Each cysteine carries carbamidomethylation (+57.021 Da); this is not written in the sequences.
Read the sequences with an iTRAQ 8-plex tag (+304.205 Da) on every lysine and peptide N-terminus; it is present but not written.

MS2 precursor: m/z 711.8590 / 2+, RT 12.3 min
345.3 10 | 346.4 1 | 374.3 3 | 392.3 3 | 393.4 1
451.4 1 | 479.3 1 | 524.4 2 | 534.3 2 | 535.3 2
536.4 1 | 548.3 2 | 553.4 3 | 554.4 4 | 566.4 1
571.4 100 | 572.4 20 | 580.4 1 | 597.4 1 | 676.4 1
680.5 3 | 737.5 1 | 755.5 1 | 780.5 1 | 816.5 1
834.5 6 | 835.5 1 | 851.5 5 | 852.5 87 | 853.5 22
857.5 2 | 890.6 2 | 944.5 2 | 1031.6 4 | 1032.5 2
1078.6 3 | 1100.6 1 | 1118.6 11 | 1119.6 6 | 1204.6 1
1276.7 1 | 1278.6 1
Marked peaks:
* 571.4 = y5
* 852.5 = b7
* 853.5 = b7 isotope
* 572.4 = y5 isotope
* 1118.6 = b10-NH3
* 345.3 = y3
* 1119.6 = b10-NH3 isotope
* 834.5 = b7-H2O
* 554.4 = y5-NH3
* 1031.6 = y11
* 553.4 = y5-H2O
* 392.3 = b1
* 1078.6 = b9
* 680.5 = b5
* 944.5 = y10
* 1032.5 = y11 isotope
* 737.5 = b6
* 835.5 = b7-H2O isotope
Match: SSSGGGDPEGLR, probability 99%
Modifications: only the fixed ones; Monoisotopic mass: 1421.7053 Da; Error: -1.3 ppm; Matched intensity: 88%; Backbone bonds with an ion: 6 of 11; Precursor neutral mass: 1421.703 Da; Cleavage: one end was not made by the enzyme

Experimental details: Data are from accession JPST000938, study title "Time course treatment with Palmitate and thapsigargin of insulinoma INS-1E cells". Origin (species): Rattus rattus. Sample conditions: material: INS-1E insulinoma cells; strain: INS-1E. Proteolysis was carried out with trypsin. MS2 spectra: CID, acquired on LTQ Orbitrap Velos. Fragment m/z values are accurate only to about 0.5.